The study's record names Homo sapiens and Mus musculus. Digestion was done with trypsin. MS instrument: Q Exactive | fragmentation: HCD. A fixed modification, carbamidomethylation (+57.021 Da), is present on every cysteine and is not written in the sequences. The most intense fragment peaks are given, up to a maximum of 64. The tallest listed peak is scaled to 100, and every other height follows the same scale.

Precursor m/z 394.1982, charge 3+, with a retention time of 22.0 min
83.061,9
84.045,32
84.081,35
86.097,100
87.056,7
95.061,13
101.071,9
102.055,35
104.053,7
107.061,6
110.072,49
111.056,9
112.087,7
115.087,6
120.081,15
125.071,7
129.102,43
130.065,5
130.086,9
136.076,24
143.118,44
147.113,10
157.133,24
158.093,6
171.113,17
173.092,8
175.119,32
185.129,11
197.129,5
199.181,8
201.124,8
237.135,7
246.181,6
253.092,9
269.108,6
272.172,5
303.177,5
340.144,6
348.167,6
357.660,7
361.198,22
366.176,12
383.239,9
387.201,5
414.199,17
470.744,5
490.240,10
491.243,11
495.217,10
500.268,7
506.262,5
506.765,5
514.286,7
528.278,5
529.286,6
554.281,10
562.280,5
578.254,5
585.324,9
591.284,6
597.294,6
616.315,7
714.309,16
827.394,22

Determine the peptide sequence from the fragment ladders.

Precursor m/z 394.1982 at 3+ works out to 1179.573 Da neutral mass.

Starting from water plus a proton (19.018), the y series reads from the C-terminus:
y1 147.113: +128.095 = K
y2 246.181: +99.068 = V
y3 383.239: +137.058 = H
y4 514.286: +131.047 = M
y5 585.324: +71.038 = A
MH+ minus the last y ion: 595.26 = a gap that this step does not resolve

Reading the b ions from the N-terminus, with a proton (1.007) as the start:
b2 253.092: +252.085 = a gap, perhaps D + H
b3 366.176: +113.084 = L/I
b4 495.217: +129.041 = E

Between the cleavages of b 495.217 and y 585.324, by the precursor mass: 101.05 = T

Combined: (252.085 Da)LETAMHVK. These steps give only the mass of each gap. L = Leu or Ile.

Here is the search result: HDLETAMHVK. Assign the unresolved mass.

252.085 Da is HD, whose residues add up to 252.086.
Calculated mass 1179.571 Da; observed 1179.573 Da.

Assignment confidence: 99%
Assigned peaks: 86.097 (immonium L/I), 110.072 (immonium H), 129.102 (y1-H2O), 84.081 (immonium K-NH3), 102.055 (immonium E), 84.045 (immonium E-H2O), 366.176 (b3), 495.217 (b4), 147.113 (y1), 253.092 (b2), 130.086 (y1-NH3), 585.324 (y5), 383.239 (y3), 514.286 (y4), 104.053 (immonium M), 246.181 (y2), 348.167 (b3-H2O), 340.144 (int AMH), 578.254 (b5-H2O)